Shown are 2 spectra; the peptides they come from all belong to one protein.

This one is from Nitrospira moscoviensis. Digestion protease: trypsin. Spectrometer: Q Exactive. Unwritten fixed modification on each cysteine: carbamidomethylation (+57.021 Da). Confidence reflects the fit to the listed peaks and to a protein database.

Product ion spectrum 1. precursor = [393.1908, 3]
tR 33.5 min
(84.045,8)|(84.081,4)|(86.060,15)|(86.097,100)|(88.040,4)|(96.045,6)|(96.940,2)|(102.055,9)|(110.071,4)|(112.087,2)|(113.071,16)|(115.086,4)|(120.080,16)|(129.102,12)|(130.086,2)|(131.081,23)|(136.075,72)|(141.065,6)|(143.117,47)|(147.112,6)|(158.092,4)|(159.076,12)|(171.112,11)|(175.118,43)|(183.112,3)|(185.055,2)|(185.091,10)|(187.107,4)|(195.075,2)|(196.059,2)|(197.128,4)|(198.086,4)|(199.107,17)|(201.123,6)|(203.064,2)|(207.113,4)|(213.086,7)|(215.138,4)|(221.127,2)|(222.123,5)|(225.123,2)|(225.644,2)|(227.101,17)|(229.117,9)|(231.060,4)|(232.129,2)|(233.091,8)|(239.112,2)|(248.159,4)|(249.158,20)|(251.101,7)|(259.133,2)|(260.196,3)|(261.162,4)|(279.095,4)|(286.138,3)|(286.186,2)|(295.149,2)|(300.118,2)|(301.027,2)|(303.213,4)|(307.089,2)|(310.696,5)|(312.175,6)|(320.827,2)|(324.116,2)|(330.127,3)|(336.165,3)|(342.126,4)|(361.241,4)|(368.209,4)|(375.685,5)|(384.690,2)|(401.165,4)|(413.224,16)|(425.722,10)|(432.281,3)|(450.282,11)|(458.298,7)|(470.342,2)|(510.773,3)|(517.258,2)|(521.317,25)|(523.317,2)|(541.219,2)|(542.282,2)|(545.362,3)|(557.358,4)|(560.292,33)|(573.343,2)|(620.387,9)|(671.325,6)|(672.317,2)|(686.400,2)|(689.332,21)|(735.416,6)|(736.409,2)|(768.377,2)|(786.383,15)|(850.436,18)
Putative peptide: LYDPEFTHR
Match confidence: 98%
Assignments: 84.045 (imm E-H2O), 86.097 (imm L/I), 88.040 (imm D), 102.055 (imm E), 110.071 (imm H), 112.087 (imm R-NH3), 120.080 (imm F), 136.075 (imm Y), 158.092 (y1-NH3), 175.118 (y1), 185.091 (int DP-CO), 199.107 (int PE-CO), 207.113 (y3²⁺), 213.086 (int DP), 227.101 (int PE), 239.112 (int TH), 249.158 (a2), 251.101 (int YD-CO), 279.095 (int YD), 295.149 (y2-NH3), 312.175 (y2), 324.116 (int DPE-H2O), 336.165 (y5-H2O²⁺), 342.126 (int DPE), 384.690 (y6-H2O²⁺), 413.224 (y3), 542.282 (y4-H2O), 560.292 (y4), 671.325 (y5-H2O), 672.317 (y5-NH3), 689.332 (y5), 768.377 (y6-H2O), 786.383 (y6)
Probable co-eluting peptide: GTGIDDVAFKR/3 at m/z 393.54, with 159.076 (b2), 303.213 (y2), 450.282 (y3), 521.317 (y4), 620.387 (y5), 850.436 (y7)

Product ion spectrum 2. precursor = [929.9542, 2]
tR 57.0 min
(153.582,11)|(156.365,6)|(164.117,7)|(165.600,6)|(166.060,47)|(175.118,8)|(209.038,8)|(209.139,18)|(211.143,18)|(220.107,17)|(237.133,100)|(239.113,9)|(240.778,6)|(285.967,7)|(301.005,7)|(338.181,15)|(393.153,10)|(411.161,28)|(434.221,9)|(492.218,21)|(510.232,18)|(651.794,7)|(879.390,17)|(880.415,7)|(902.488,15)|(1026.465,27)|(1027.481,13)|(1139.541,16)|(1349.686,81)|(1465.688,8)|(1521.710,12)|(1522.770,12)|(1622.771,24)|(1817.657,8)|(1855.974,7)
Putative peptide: VHTGDPLIFGSTAEQMR
Match confidence: 99%
Assignments: 175.118 (y1), 209.139 (a2), 211.143 (int PL), 237.133 (b2), 239.113 (int HT), 338.181 (b3), 411.161 (int HTGD), 434.221 (y3), 492.218 (b5-H2O), 510.232 (b5), 879.390 (y8), 880.415 (y16²⁺), 1026.465 (y9), 1139.541 (y10), 1349.686 (y12), 1521.710 (y14), 1622.771 (y15)

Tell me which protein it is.
Precorrin-4 C(11)-methyltransferase (cobM, A0A0K2GAQ3).

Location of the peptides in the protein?
VHTGDPLIFGSTAEQMR (79-95), LYDPEFTHR (238-246).

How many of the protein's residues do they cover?
26 of 263 residues; coverage 10%.